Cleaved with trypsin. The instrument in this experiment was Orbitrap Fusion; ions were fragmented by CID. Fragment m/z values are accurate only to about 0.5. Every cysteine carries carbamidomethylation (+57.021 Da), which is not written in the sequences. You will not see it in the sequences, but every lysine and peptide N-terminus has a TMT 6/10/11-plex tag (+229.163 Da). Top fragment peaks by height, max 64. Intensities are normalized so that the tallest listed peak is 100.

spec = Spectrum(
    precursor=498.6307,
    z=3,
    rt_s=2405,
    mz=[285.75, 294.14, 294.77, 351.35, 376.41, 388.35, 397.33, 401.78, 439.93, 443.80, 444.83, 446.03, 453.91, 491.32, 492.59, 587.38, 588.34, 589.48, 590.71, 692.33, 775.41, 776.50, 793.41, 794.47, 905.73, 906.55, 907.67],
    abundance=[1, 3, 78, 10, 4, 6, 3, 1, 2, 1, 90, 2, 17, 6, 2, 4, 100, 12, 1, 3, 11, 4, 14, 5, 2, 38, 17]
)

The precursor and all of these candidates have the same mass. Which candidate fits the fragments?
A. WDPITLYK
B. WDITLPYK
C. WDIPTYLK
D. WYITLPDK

D
Matched b and y ions per candidate: 1 for A, 1 for B, 1 for C and 9 for D.

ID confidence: confident, 99%
Labelled peaks: 294.77 = y3++ | 351.35 = y4++ | 376.41 = y1 | 397.33 = b4++ | 444.83 = b5-H2O++ | 453.91 = b5++ | 491.32 = y2 | 492.59 = p-H2O+++ | 588.34 = y3 | 589.48 = y3 13C | 692.33 = b3 | 775.41 = b4-H2O | 776.50 = b4-H2O 13C | 793.41 = b4 | 794.47 = b4 13C | 906.55 = b5 | 907.67 = b5 13C